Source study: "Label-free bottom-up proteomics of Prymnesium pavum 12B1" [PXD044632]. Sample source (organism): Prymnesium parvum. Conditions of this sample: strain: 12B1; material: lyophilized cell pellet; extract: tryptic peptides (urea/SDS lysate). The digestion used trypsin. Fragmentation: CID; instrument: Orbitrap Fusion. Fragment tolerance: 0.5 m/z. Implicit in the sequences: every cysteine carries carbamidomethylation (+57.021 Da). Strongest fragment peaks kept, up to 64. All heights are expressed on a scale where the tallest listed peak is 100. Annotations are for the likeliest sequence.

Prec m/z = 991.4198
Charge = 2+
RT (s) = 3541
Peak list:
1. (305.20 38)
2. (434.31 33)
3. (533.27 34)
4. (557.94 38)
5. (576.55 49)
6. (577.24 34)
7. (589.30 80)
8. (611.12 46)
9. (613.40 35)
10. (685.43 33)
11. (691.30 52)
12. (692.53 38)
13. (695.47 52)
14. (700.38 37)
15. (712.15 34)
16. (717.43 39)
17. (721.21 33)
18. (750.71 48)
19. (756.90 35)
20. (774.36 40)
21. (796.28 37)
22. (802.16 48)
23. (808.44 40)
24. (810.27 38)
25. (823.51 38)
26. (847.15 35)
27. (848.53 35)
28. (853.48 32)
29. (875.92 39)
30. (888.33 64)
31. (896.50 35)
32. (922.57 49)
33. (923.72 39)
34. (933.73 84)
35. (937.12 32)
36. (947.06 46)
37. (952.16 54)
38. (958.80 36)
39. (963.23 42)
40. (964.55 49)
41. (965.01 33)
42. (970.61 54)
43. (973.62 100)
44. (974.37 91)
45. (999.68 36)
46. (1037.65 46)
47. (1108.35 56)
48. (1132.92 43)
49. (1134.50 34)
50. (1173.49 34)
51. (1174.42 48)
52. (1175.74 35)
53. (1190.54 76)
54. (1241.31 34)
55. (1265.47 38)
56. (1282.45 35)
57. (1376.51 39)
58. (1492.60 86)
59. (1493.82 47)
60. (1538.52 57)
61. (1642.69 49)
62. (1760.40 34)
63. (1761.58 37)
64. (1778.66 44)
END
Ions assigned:
ion	m/z
y3	305.20
y6	589.30
y7	717.43
y8	848.53
y9	963.23
y11	1174.42
y14	1538.52
b8	808.44
b11	1134.50
b12	1265.47
b14	1492.60
b17	1778.66
What it could be:
#1 AAVDSGM[Oxidation]CPNDMQVGQTGK, 98%
Precursor error: -4.5 ppm; Share of listed intensity explained: 20%; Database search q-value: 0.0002; Protein's organism: Prymnesium parvum; Order not shown by the fragments: A1-S5, G6-C8, P9-N10, G15-Q16, G18-K19